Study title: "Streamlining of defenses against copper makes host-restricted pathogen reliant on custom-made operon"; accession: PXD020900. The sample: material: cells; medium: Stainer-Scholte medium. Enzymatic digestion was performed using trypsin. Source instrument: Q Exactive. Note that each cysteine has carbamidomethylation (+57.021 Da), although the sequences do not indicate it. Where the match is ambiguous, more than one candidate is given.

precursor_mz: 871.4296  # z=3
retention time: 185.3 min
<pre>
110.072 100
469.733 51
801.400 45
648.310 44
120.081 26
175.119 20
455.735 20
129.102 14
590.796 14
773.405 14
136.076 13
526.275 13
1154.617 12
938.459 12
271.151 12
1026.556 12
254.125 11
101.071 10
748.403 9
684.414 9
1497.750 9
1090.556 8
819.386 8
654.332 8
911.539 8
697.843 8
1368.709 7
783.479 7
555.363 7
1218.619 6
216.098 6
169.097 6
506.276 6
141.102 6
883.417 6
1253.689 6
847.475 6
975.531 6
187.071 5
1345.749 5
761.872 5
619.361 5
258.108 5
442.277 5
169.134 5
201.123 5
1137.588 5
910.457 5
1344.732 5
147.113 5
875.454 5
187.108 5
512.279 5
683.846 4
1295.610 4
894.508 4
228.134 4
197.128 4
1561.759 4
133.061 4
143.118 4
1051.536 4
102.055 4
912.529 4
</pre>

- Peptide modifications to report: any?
  Yes. Modification list: oxidation on M22.

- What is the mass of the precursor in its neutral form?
  2611.267 Da, calculated as (m/z − 1.00728) × 3.

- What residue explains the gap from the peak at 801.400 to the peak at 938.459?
  It works out to 137.059, which fits histidine (H) (residue mass 137.059).

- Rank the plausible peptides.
  NRPAGGTFHIEDVQDQVELALM[Oxidation]R, 0.90

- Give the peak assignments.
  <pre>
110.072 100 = Imm-H
469.733 51 = b9^2
801.400 45 = b8
648.310 44 = b12^2
120.081 26 = Imm-F
175.119 20 = y1
455.735 20 = ?
129.102 14 = ?
590.796 14 = b11^2
773.405 14 = a8
136.076 13 = ?
526.275 13 = b10^2
1154.617 12 = y10-CH4SO
938.459 12 = b9
271.151 12 = b2
1026.556 12 = y9-CH4SO
254.125 11 = b2-NH3
101.071 10 = Imm-Q
748.403 9 = y6
684.414 9 = ?
1497.750 9 = y13-CH4SO
1090.556 8 = y9
819.386 8 = b15^2
654.332 8 = b7
911.539 8 = ?
697.843 8 = b13^2
1368.709 7 = y12-CH4SO
783.479 7 = ?
555.363 7 = y5-CH4SO
1218.619 6 = y10
216.098 6 = int. GGT
169.097 6 = int. PA
506.276 6 = y4
141.102 6 = int. PA-CO
883.417 6 = b16^2
1253.689 6 = y11-CH4SO
847.475 6 = y7
975.531 6 = y8
187.071 5 = ?
1345.749 5 = ?
761.872 5 = b14^2
619.361 5 = y5
258.108 5 = ?
442.277 5 = y4-CH4SO
169.134 5 = ?
201.123 5 = ?
1137.588 5 = ?
910.457 5 = ?
1344.732 5 = ?
147.113 5 = ?
875.454 5 = ?
187.108 5 = ?
512.279 5 = ?
683.846 4 = ?
1295.610 4 = b12
894.508 4 = ?
228.134 4 = int. VQ
197.128 4 = ?
1561.759 4 = y13
133.061 4 = ?
143.118 4 = ?
1051.536 4 = b10
102.055 4 = Imm-E
912.529 4 = ?
</pre>